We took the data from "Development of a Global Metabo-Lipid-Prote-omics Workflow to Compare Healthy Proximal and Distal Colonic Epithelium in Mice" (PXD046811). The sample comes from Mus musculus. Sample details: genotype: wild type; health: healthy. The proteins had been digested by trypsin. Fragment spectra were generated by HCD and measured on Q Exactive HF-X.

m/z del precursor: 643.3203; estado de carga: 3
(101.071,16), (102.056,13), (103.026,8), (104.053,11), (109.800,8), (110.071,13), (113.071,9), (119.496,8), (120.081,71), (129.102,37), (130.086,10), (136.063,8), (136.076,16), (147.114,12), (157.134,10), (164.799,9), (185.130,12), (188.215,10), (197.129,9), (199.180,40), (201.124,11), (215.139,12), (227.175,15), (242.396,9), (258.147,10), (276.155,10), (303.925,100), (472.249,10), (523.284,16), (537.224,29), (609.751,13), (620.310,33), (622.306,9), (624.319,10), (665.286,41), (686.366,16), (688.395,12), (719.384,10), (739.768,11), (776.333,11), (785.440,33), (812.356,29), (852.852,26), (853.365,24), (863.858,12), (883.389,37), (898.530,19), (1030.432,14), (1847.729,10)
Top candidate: DLKITDVIM[+15.9949]AFQAMC[+57.0215]R, fairly confident
PTMs: oxidation on M9 and carbamidomethylation on C15
Molecular formula: C82H138N22O25S3
Monoisotopic mass: 1926.9366 Da
Precursor error: +1.3 ppm
Share of listed intensity explained: 37%
Cleavages seen: 7 of 15
From protein: Myosin-11 (Myh11, O08638)
Position in protein: 783-798
Species: Mus musculus
Order taken from the database: D1-D6, A13-R16
Fragment ions:
immonium Q: 101.071
immonium M: 104.053
immonium F: 120.081
a(2): 201.124
b(9)²⁺: 523.284
y(4): 537.224
y(5): 665.286
b(6): 686.366
b(7): 785.440
y(6): 812.356
y(7): 883.389
b(8): 898.530
y(8): 1030.432